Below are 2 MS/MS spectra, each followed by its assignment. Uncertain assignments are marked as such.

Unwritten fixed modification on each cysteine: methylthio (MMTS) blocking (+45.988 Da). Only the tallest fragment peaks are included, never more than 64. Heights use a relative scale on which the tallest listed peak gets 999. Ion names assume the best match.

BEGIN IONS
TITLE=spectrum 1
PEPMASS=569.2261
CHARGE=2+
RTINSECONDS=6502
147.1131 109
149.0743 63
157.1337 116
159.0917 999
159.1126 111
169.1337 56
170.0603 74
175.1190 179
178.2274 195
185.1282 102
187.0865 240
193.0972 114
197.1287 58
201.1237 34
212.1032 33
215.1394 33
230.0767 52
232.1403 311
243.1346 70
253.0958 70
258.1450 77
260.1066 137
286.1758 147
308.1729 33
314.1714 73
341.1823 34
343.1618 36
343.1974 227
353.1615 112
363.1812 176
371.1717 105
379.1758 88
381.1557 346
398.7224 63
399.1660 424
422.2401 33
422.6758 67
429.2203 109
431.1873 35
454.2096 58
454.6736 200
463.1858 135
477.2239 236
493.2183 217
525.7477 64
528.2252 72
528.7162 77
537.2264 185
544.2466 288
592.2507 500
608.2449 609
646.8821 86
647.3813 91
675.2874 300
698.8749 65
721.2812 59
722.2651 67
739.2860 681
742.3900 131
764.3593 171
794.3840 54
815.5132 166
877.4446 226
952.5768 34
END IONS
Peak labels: 175.1190 (y1); 232.1403 (y2); 363.1812 (y3); 477.2239 (y4); 592.2507 (y5); 739.2860 (y6); 463.1858 (y7(2+)); 399.1660 (b3); 675.2874 (y6-64); 721.2812 (y6-18); 722.2651 (y6-17); 431.1873 (y7-64(2+)); 454.6736 (y7-17(2+)); 381.1557 (b3-18); 371.1717 (a3); 537.2264 (p-64(2+)); 230.0767 (internal DN); 159.0917 (Imm-W)
ID: [-17.0265]-QTWM[+15.9949]DNMGR (prob. 60%); alternatively [-17.0265]-QTWMDNM[+15.9949]GR (prob. 35%)

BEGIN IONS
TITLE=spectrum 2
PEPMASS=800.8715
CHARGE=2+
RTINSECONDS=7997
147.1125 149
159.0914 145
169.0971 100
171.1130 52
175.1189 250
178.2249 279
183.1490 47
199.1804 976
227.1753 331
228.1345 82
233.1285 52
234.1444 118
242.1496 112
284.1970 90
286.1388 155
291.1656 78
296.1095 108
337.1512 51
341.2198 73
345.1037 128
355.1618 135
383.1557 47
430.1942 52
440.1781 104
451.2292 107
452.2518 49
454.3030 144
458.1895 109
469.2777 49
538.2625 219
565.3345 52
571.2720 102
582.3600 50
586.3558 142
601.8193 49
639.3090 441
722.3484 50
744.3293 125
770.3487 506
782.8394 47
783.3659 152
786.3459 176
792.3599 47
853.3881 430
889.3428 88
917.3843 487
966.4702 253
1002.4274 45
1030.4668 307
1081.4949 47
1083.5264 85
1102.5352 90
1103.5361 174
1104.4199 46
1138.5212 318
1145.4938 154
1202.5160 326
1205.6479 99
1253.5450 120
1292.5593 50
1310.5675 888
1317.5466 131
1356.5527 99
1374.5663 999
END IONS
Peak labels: 175.1189 (y1); 451.2292 (y3); 538.2625 (y4); 639.3090 (y5); 770.3487 (y6); 917.3843 (y7); 1030.4668 (y8); 1145.4938 (y9); 1202.5160 (y10); 1317.5466 (y11); 1374.5663 (y12); 744.3293 (y13(2+)); 227.1753 (b2); 284.1970 (b3); 571.2720 (b6); 853.3881 (y7-64); 966.4702 (y8-64); 1081.4949 (y9-64); 1138.5212 (y10-64); 1253.5450 (y11-64); 1310.5675 (y12-64); 1356.5527 (y12-18); 199.1804 (a2); 792.3599 (p-17(2+)); 171.1130 (internal LG); 286.1388 (internal LGD); 345.1037 (internal GDGD)
ID: LLGDGDLM[+15.9949]MTSFER (prob. 60%); alternatively LLGDGDLMM[+15.9949]TSFER (prob. 40%)

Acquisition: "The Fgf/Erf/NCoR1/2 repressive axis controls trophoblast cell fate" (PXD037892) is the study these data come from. The sample analysed here came from Mus musculus. The study asks how Fgf/Erk signalling inhibition in mouse trophoblast stem cells turns the repressor Erf into a partner of the NCoR1/2 co-repressor complex to drive differentiation. Flag-tagged Erf or Tbl1x was pulled down from nuclear extracts of PD0325901-treated cells and interactors were identified by mass spectrometry. These two runs are Tbl1x-3xFlag pull-downs after PD treatment. Anti-FLAG M2 co-immunoprecipitation from nuclear extracts of Tbl1x-3xFlag trophoblast stem cells; on-bead trypsin/LysC digestion; nano RSLC coupled to Orbitrap Fusion Lumos or Q Exactive HF. Experimental condition: strain: TSGFP trophoblast stem cell line; material: trophoblast stem cells; genotype: Tbl1x-3xFlag overexpression; treatment: PD0325901; dose: 3 µM; extract: anti-FLAG co-immunoprecipitation of nuclear extract, on-bead digest; method: Orbitrap Fusion Lumos. The digest was prepared with trypsin. Precursor fragmentation: HCD.